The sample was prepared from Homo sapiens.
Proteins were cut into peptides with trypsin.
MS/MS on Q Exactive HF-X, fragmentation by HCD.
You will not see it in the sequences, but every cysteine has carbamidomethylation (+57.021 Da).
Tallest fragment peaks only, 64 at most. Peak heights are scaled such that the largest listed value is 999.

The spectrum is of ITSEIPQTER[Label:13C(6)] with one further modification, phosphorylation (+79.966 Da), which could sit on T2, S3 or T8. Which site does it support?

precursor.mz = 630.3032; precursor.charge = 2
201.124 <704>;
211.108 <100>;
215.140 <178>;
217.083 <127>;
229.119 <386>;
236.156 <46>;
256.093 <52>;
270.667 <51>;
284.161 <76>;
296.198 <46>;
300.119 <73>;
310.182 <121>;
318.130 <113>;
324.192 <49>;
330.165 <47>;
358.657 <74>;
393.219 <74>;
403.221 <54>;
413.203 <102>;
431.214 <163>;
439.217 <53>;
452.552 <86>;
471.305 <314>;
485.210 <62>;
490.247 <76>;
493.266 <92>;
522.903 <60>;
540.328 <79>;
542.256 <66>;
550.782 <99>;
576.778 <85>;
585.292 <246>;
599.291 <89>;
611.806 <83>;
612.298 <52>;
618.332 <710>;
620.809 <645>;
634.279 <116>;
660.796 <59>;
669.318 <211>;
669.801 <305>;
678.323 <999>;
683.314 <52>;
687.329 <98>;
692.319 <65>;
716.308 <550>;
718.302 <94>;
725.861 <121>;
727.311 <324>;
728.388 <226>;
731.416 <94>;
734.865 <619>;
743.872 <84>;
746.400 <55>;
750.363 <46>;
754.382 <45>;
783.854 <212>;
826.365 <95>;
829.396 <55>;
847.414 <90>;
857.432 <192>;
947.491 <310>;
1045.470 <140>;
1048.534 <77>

The answer is T8, corresponding to ITSEIPQT[Phospho]ER[Label:13C(6)]. y5 2+ at 358.657, b4 at 431.214 and y5 at 716.308 will fit T8 but will not fit S3. What is seen for b2 at 215.140, b4 at 431.214 and y5 at 716.308 fits T8 and does not fit T2.

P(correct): 0.99
Fragment matches:
310.182,y2
716.308,y5
358.657,y5 2+
829.396,y6
1045.470,y8
215.140,b2
431.214,b4
393.219,y3-H3PO4
618.332,y5-H3PO4
731.416,y6-H3PO4
947.491,y8-H3PO4
1048.534,y9-H3PO4
284.161,b3-H2O
413.203,b4-H2O
403.221,a4
300.119,TSE-H2O internal
318.130,TSE internal
330.165,SEI internal